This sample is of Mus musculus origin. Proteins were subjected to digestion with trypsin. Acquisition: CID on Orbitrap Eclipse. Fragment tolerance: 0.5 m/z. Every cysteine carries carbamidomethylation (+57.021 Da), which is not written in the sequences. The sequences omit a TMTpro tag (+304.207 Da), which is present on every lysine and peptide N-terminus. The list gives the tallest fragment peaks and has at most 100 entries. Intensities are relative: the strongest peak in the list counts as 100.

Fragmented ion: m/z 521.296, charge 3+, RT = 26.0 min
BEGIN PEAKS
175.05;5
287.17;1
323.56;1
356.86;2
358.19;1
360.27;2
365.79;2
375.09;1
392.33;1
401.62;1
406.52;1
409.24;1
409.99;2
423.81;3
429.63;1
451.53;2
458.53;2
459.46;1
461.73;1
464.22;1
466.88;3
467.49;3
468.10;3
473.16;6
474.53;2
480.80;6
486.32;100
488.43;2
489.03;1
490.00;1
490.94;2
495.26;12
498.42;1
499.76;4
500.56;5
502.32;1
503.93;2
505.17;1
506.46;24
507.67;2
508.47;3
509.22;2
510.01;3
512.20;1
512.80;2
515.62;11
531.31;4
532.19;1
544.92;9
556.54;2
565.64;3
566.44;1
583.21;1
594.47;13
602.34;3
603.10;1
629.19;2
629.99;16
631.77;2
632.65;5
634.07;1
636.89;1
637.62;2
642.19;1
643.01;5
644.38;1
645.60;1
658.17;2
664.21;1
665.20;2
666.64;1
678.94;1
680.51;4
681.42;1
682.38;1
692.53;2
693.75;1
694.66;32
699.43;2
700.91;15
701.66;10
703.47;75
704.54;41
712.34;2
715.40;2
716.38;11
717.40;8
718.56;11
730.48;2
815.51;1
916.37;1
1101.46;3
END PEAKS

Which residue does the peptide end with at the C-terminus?
That is arginine (R).

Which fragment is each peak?
y1 +R 175.05, y5 531.31, y6 +A 602.34, y7 +N 716.38, y11 1101.46, b5++ 423.81, b6++ +N 480.80, b8++ +AG 544.92, b9++ +V 594.47, b10++ +A 629.99, b11++ +E 694.66, b4-NH3 730.48, parent-H2O+++ 515.62, y5 M+1 532.19

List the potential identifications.
* RGQTVNAGVAER (99%)

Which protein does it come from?
Menin (Men1, O88559), residues 207 to 218.